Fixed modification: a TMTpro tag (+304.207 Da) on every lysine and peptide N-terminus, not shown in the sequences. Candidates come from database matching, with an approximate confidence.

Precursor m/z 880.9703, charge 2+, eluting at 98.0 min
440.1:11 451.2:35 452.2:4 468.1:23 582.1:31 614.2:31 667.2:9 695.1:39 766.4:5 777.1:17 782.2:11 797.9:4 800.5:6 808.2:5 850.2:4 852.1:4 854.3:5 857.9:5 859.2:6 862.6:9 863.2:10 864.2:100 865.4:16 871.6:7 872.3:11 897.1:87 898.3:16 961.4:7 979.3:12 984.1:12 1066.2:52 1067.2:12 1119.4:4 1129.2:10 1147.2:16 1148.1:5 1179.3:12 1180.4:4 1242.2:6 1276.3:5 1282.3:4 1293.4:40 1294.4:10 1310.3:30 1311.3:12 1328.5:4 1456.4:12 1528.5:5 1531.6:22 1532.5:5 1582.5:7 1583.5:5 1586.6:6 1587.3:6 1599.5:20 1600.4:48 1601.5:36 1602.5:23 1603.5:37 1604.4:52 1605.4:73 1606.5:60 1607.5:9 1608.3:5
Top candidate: YNISDSYYK (confidence 0.99)
PTMs: only the fixed ones
Chemical formula: C69[13C]14H123N13[15N]4O24
Calculated monoisotopic mass: 1759.9278 Da
Explained intensity: 56%
Backbone bonds with an ion: 8 of 8
Precursor neutral mass: 1759.926 Da
Peak annotations:
440.1	a1
451.2	y1
452.2	y1 isotope
468.1	b1
582.1	b2
614.2	y2
667.2	a3
695.1	b3
777.1	y3
782.2	b4
864.2	y4
865.4	y4 isotope
897.1	b5
898.3	b5 isotope
961.4	y5-H2O
979.3	y5
984.1	b6
1066.2	y6
1067.2	y6 isotope
1119.4	a7
1129.2	b7-H2O
1147.2	b7
1148.1	b7 isotope
1179.3	y7
1180.4	y7 isotope
1276.3	y8-NH3
1293.4	y8
1294.4	y8 isotope
1310.3	b8
1311.3	b8 isotope

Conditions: The biological source of the sample is Bacillus phage SPO1. The protein sample was treated with trypsin for digestion. Setup: Orbitrap Eclipse, CID. Fragment masses are of low resolution, good to about 0.5 m/z.